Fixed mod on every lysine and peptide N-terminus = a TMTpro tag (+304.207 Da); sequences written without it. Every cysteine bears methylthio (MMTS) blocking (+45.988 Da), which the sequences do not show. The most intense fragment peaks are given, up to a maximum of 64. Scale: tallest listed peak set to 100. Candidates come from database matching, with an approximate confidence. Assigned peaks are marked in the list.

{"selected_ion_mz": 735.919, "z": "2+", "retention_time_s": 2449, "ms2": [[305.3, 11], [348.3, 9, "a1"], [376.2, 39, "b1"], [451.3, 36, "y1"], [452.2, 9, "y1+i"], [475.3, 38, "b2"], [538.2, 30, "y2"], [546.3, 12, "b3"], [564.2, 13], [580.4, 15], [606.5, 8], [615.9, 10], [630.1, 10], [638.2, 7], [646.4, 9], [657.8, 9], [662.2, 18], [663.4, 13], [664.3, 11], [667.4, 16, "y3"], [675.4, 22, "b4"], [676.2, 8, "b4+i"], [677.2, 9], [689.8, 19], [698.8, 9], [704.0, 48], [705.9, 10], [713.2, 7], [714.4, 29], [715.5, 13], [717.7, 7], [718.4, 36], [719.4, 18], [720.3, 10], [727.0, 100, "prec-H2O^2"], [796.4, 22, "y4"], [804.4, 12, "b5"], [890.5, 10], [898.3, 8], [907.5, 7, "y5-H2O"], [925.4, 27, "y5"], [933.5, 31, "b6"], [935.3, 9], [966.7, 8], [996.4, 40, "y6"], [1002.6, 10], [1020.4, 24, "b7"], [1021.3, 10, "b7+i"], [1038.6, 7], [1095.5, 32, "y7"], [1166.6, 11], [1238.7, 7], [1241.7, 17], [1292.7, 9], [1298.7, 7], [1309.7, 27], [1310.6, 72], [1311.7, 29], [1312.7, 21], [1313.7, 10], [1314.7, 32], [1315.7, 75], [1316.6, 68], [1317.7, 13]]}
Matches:
- AVAEEESK (99%)
Modifications: only the fixed ones; Molecular formula: C51[13C]14H109N11[15N]4O22; Intensity explained: 40%; Protein match: Cytoplasmic 60S subunit biogenesis factor ZNF622 (ZNF622, Q969S3); Protein positions: 56-63; Species: Homo sapiens; Observed mass: 1469.823 Da

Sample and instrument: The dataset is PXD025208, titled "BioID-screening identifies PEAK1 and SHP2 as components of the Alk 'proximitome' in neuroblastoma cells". The specimen is from Homo sapiens. Experimental condition: strain: neuroblastoma cell line expressing inducible ALK-BirA*; material: cells; extract: streptavidin pull-down of biotinylated proteins. Digestion: trypsin. Fragmentation by CID; spectra measured on Orbitrap Fusion Lumos. Low-resolution MS/MS; allow 0.5 m/z on fragment masses.